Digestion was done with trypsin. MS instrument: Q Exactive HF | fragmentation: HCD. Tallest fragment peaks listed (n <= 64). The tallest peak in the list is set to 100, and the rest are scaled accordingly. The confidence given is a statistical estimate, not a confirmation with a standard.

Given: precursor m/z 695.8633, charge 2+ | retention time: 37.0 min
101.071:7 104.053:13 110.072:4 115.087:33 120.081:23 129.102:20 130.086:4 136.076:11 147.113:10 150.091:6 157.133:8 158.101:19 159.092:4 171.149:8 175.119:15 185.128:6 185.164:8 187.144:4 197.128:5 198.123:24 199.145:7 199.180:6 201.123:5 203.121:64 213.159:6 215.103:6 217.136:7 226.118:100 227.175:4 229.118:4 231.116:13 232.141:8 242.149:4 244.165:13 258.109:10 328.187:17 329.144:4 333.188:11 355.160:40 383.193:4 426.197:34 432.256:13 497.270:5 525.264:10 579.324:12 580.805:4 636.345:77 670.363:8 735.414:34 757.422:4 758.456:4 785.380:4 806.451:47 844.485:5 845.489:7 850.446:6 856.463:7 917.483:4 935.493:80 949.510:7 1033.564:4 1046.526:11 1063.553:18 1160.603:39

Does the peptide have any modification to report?
The answer is no.

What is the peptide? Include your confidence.
MVPQEAVGFVTGR
ID confidence: 0.99
Lower-ranked matches: none found

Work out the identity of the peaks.
101.071 imm Q, 104.053 imm M, 120.081 imm F, 175.119 y1, 197.128 internal-VP, 198.123 internal-PQ-CO, 201.123 internal-VT, 203.121 a2, 226.118 internal-PQ, 231.116 b2, 232.141 y2, 258.109 internal-QE, 329.144 internal-QEA, 333.188 y3, 355.160 internal-PQE, 426.197 internal-PQEA, 432.256 y4, 525.264 internal-PQEAV, 579.324 y5, 580.805 y11^2+, 636.345 y6, 735.414 y7, 806.451 y8, 917.483 y9-H2O, 935.493 y9, 1046.526 y10-NH3, 1063.553 y10, 1160.603 y11

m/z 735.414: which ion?
For m/z 735.414, the assignment is y7: the last 7 residues (VGFVTGR), charge 1+.

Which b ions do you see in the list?
b2.

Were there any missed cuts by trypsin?
Missed sites: 0.

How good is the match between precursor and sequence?
The mass error is +3.3 ppm, as the calculated m/z is 695.8610.